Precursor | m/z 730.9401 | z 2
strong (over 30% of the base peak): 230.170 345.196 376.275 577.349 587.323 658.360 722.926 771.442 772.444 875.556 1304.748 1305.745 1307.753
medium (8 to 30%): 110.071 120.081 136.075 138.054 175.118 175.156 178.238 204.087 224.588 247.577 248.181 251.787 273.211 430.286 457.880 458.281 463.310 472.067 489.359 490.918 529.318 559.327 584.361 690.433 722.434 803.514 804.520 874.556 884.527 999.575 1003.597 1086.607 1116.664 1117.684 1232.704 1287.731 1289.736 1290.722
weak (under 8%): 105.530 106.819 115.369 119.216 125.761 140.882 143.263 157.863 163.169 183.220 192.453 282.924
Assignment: [TMT6plex]-DLEALLNSK[TMT6plex] (99%)
PTMs: a TMT 6/10/11-plex tag on the N-terminus and a TMT 6/10/11-plex tag on K9 | Elemental formula: C59[13C]8H115N13[15N]2O20 | Calculated mass: 1459.8652 Da | Share of listed intensity explained: 41% | Bond coverage: 8 of 8 | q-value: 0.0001 | Source protein: Lamin A/C (LMNA, A0ABI7X951) | Position in protein: 136-144 | Stretches of unproven order: none
Explained peaks:
tag ion 230.170
y1 376.275
b1 345.196
b3 587.323
b4 658.360
y3 577.349
b5 771.442
y4 690.433
b6 884.527
y2 463.310
a3 559.327
b2 458.281
y5 803.514
y7 1003.597
y6 874.556
a2 430.286

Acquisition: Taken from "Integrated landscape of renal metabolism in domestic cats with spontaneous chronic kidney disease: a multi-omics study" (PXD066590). The biological material was derived from Felis catus. The sample: material: kidney medulla. Protease for the digest: trypsin. Mass spectrometer: Orbitrap Fusion Lumos.